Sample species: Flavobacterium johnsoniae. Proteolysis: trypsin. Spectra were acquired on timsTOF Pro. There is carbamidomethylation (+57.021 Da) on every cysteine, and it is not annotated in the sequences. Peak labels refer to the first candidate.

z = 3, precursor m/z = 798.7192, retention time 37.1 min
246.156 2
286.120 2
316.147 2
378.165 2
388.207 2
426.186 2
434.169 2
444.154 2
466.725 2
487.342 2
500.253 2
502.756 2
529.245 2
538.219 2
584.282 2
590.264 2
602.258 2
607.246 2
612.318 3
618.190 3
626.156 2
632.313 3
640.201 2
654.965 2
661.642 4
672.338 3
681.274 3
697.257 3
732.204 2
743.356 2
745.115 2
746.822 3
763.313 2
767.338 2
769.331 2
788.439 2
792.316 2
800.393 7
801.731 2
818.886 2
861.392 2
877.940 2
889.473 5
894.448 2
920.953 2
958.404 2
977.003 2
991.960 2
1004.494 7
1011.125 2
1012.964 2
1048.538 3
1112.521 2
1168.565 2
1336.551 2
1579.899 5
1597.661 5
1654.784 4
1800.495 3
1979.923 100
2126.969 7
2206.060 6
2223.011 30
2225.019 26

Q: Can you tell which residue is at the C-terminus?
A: Arginine, R.

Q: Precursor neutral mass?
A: 2393.136 Da, where the mass equals 3 times (m/z − 1.00728).

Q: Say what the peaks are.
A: 246.156 = y2, 487.342 = y4, 788.439 = y7, 889.473 = y8, 1004.494 = y9, 502.756 = y9²⁺, 584.282 = y10²⁺, 1654.784 = y14, 1979.923 = y17, 2126.969 = y18, 1112.521 = y19²⁺, 818.886 = y14-H2O²⁺, 2206.060 = y19-H2O, 378.165 = internal-VYD

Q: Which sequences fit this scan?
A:
  AVPFPNNEQMVYDTGEDLKAR - 0.99

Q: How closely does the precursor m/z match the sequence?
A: The m/z should be 798.7180 in theory, so the error is +1.5 ppm.